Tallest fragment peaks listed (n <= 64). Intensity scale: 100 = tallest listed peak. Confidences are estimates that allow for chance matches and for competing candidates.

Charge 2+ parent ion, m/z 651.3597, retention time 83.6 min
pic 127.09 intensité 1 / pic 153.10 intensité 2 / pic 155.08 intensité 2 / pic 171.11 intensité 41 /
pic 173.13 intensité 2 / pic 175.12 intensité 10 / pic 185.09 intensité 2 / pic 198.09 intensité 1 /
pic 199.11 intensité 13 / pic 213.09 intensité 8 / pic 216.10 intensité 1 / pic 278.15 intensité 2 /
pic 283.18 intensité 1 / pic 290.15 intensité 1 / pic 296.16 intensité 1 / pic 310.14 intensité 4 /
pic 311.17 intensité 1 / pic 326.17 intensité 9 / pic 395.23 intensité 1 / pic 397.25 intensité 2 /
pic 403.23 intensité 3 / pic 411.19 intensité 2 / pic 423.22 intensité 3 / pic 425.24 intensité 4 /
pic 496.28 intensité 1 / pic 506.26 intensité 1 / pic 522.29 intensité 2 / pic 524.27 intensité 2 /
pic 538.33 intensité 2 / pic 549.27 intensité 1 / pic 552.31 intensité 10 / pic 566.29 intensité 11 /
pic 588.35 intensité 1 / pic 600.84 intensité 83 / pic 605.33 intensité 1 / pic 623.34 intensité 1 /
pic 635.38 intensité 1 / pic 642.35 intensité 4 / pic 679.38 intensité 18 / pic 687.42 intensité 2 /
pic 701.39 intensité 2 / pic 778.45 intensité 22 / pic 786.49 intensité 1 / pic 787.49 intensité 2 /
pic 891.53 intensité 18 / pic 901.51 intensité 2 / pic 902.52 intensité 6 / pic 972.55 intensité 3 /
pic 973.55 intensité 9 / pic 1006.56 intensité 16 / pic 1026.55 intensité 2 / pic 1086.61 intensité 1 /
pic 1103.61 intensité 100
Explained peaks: {"175.12": "y1", "290.15": "y2", "403.23": "y3", "566.29": "y4", "679.38": "y5", "778.45": "y6", "891.53": "y7", "1006.56": "y8", "1103.61": "y9", "552.31": "y9++", "600.84": "y10++", "199.11": "b2", "296.16": "b3", "411.19": "b4", "524.27": "b5", "623.34": "b6", "549.27": "y4-NH3", "278.15": "b3-H2O", "506.26": "b5-H2O", "605.33": "b6-H2O", "171.11": "a2", "496.28": "a5", "642.35": "prec-H2O++", "185.09": "int. PD-CO", "213.09": "int. PD", "310.14": "int. PPD", "326.17": "int. PDI", "423.22": "int. PPDI", "425.24": "int. PDIV", "522.29": "int. PPDIV", "538.33": "int. PDIVL", "635.38": "int. PPDIVL", "701.39": "int. PDIVLY"}
Assignment: TPPDIVLYLDR
Conf.: 99%
Modifications: none
Chemical formula: C60H96N14O18
Theoretical neutral mass: 1300.7027 Da
Share of listed intensity explained: 90%
Bond coverage: 10 of 10
Neutral mass: 1300.705 Da
Residues whose order the peaks leave open: none

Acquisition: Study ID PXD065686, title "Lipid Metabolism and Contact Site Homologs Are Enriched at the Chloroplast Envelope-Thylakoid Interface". The biological source of the sample is Lathyrus oleraceus. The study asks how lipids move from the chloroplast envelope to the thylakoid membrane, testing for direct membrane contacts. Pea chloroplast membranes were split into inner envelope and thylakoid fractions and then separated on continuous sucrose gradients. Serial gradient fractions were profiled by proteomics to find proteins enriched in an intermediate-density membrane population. The digesting enzyme was trypsin. For these measurements the instrument was Orbitrap Eclipse.